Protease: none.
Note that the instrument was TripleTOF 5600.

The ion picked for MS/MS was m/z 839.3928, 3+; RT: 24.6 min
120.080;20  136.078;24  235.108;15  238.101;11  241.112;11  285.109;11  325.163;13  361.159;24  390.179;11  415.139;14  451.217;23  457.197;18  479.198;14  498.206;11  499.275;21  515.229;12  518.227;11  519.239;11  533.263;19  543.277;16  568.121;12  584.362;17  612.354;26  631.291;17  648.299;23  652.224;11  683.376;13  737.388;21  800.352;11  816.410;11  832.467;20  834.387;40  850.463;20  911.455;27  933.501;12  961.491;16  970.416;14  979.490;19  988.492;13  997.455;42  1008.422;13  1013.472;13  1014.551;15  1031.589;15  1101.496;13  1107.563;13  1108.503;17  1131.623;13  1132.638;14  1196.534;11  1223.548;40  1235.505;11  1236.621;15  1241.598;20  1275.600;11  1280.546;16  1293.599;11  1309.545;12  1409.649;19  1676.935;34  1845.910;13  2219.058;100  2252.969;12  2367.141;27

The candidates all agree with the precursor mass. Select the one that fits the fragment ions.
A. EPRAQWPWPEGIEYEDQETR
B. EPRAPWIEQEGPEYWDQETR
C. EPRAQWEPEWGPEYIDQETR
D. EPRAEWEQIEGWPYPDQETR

The answer is B. b and y ions that find a matching peak: 2 for A, 13 for B, 3 for C and 2 for D.

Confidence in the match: 0.99
Interpreted peaks: y4 = 533.26, y5 = 648.30, y6 = 834.39, y7 = 997.46, y9 = 1223.55, y10 = 1280.55, y11 = 1409.65, b6 = 737.39, b7 = 850.46, b8 = 979.49, b9 = 1107.56, b10 = 1236.62, b11 = 1293.60, y5-NH3 = 631.29, y8-H2O = 1108.50, b7-H2O = 832.47, b8-H2O = 961.49, b11-H2O = 1275.60, internal-EYW = 479.20, imm(Y) = 136.08